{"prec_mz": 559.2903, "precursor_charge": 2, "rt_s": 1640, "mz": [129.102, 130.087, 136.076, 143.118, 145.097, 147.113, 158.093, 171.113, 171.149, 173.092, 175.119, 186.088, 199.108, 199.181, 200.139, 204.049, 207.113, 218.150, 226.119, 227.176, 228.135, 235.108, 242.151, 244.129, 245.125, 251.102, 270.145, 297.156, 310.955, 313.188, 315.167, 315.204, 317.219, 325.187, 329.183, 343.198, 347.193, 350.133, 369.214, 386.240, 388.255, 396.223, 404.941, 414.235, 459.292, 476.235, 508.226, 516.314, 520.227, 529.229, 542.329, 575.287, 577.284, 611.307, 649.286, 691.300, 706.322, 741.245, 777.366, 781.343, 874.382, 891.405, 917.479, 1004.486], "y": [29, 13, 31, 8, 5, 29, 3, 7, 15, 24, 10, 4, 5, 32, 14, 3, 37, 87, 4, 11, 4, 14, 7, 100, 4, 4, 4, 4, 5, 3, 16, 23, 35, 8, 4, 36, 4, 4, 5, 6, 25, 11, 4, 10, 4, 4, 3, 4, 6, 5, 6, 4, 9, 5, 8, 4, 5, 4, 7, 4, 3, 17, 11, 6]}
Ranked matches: {"ILNAETEEAK": 0.99}
Modified residues: none
Share of listed intensity explained: 33%
Protein's organism: Echinicola pacifica
Order taken from the database: none
What each peak is: 218.150 [y2] | 199.181 [a2] | 147.113 [y1] | 129.102 [y1-18] | 891.405 [y8] | 200.139 [y2-18] | 130.087 [y1-17] | 227.176 [b2] | 577.284 [y5] | 777.366 [y7] | 1004.486 [y9] | 706.322 [y6] | 329.183 [y3-18] | 347.193 [y3] | 476.235 [y4] | 874.382 [y8-17]

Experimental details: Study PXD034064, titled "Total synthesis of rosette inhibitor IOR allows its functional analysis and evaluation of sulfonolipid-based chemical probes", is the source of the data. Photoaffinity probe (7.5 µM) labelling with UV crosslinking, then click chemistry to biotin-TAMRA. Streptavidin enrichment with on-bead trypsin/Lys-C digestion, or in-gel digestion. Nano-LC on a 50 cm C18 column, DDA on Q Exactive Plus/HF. Protein digestion was performed with trypsin.